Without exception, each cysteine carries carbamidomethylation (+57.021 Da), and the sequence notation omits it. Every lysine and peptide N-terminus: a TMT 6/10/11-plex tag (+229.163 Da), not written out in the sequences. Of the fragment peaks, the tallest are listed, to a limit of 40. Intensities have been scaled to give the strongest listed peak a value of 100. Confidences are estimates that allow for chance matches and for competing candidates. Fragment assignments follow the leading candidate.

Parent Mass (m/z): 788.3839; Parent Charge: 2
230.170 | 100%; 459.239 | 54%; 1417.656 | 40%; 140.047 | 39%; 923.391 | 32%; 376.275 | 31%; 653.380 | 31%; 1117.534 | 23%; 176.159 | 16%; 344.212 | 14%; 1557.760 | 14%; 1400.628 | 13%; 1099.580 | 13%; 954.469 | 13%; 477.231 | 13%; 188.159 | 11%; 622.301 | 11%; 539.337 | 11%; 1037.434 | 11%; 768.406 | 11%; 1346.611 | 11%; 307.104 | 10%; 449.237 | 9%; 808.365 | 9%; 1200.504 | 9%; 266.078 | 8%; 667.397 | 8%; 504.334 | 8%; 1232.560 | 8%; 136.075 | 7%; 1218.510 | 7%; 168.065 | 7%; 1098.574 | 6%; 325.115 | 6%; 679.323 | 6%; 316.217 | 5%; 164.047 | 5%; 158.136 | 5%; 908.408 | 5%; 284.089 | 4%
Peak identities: 136.075 (imm(Y)) | 230.170 (intact tag) | 316.217 (a1) | 344.212 (b1) | 376.275 (y1) | 459.239 (b2) | 539.337 (y2) | 622.301 (b3) | 653.380 (y3) | 679.323 (b4) | 768.406 (y4) | 808.365 (b5) | 923.391 (b6) | 954.469 (y6) | 1037.434 (b7) | 1117.534 (y7) | 1200.504 (b8) | 1232.560 (y8)
Peptide: NDYGEDNYK
Match probability: 90%
PTMs: only the fixed ones
Share of listed intensity explained: 60%
Bonds covered: 8 of 8
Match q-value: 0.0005
Observed mass: 1574.753 Da

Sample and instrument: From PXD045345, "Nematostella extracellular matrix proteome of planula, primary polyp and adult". The sample is from Nematostella vectensis. The digest was prepared with trypsin. Data were collected on Q Exactive.